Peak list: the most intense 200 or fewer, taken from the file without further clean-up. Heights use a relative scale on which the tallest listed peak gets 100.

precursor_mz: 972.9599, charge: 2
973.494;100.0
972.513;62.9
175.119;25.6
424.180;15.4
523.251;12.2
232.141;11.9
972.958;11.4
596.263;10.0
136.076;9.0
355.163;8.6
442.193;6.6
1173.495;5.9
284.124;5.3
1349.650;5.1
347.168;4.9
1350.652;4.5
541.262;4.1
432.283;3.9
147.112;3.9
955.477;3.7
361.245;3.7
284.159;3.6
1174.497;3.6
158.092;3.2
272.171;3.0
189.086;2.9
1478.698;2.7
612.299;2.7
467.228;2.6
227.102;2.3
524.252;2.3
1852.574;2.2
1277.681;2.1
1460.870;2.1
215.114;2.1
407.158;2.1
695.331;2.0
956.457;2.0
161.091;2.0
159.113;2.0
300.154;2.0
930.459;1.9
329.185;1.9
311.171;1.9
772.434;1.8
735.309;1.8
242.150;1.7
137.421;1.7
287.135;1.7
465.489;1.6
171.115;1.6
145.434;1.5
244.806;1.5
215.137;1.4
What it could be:
1) STLQSVRPAYMDEYER	90%
PTMs: none
Elemental formula: C83H129N23O29S
Share of listed intensity explained: 25%
Bond coverage: 5 of 15
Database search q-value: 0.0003
Protein match: Uncharacterized protein (CHLRE_17g721250v5, A0A2K3CQB1)
Organism: Chlamydomonas reinhardtii
Measured neutral mass: 1943.905 Da
Order taken from the database: S1-T2, L3-R7, P8-D12, Y14-E15
Ion assignments:
Y immonium	136.076
y1-NH3	158.092
a2	161.091
y1	175.119
b2	189.086
b3-H2O	284.159
y2-NH3	287.135
internal-LQS-H2O	311.171
internal-LQS	329.185
y3	467.228
y4	596.263
b7	772.434
prec²⁺	972.958
y9	1173.495
y9 iso1	1174.497
b12	1349.650
b12 iso1	1350.652
b13	1478.698

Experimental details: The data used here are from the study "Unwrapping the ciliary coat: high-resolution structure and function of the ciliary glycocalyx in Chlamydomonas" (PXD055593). Taxon: Chlamydomonas reinhardtii. The sample: strain: M32; genotype: wild type; material: isolated cilia. Proteolytic enzyme: trypsin. Setup: Q Exactive HF, HCD.